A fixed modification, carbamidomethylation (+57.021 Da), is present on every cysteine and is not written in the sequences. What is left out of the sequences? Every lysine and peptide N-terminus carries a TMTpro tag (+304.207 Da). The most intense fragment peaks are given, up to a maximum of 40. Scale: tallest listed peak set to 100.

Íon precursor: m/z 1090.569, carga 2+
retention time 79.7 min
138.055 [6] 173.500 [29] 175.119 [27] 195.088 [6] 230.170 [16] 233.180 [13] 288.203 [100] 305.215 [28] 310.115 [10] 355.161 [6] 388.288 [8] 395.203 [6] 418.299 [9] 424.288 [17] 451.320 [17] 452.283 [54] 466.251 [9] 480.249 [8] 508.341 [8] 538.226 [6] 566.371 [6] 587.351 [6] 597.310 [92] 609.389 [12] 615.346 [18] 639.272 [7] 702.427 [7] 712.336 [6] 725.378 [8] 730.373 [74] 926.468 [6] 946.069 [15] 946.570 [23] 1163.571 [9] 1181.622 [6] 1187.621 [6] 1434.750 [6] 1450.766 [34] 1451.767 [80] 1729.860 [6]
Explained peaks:
y1	175.12
internal GH	195.09
y2	288.20
tag ion	305.22
internal DGH	310.12
a1	424.29
b1	452.28
a2	587.35
y5	597.31
b2	615.35
y6	712.34
b3	730.37
y8	926.47
y11	1181.62
y14	1450.77
Likeliest peptide: FYDPTAGVVTLDGHDLR (secure, 99%)
Monoisotopic mass: 2179.1234 Da | Cleavages seen: 9 of 16 | Neutral mass: 2179.123 Da | Residues whose order the peaks leave open: P4-A6, G7-V9, T10-L11, G13-D15

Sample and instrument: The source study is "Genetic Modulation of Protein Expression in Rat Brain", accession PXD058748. Sample organism: Rattus norvegicus. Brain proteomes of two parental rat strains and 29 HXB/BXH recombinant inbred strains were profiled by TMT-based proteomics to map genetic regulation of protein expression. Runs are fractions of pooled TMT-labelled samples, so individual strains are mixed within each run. Experimental condition: material: whole brain. The digesting enzyme was trypsin. The instrument was Orbitrap Fusion, and the fragmentation method was HCD.